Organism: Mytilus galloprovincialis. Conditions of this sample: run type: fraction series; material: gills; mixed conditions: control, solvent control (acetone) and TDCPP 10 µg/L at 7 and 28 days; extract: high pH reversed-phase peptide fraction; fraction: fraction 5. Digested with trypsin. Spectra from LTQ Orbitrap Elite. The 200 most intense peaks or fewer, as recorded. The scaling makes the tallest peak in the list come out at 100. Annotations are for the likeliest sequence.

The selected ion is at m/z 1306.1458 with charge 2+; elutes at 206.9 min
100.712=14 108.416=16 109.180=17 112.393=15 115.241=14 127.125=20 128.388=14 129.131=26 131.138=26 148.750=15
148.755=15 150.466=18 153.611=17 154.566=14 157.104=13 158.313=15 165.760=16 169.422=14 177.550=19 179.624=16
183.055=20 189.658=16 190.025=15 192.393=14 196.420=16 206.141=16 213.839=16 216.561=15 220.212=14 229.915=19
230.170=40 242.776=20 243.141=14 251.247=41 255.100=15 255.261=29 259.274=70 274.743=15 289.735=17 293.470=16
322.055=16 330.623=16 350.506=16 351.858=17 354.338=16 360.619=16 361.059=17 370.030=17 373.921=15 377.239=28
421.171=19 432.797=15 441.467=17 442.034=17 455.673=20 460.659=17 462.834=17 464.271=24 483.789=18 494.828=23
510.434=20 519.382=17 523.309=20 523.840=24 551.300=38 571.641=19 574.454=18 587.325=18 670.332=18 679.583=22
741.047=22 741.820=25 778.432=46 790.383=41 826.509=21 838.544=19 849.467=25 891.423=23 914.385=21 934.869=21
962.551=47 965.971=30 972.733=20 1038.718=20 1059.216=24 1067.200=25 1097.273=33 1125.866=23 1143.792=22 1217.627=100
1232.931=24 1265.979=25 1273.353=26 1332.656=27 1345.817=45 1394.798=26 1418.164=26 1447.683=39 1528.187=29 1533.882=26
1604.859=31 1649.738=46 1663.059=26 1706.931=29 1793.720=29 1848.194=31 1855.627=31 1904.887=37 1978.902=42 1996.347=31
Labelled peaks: 790.383 [y6], 1217.627 [y10], 1332.656 [y11], 1447.683 [y12], 1649.738 [y14], 377.239 [b1], 464.271 [b2], 551.300 [b3], 778.432 [b5], 849.467 [b6], 962.551 [b7], 523.309 [a3], 230.170 [tag ion], 127.125 [reporter], 129.131 [reporter], 131.138 [reporter]
Proposed sequence: (+229.16)-FSSINALSDDDLTNVWENVSR
Match confidence: 0.99
PTMs: a TMT 6/10/11-plex tag on the N-terminus; Formula: C110[13C]4H176N29[15N]O40; Monoisotopic mass: 2610.2765 Da; Precursor error: +0.2 ppm; Explained intensity: 23%; Bonds covered: 10 of 20; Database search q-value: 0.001; Protein's organism: Mytilus galloprovincialis; Observed mass: 2610.277 Da; Residues the ladder does not order: I4-N5, S8-D9, L12-V15, W16-R21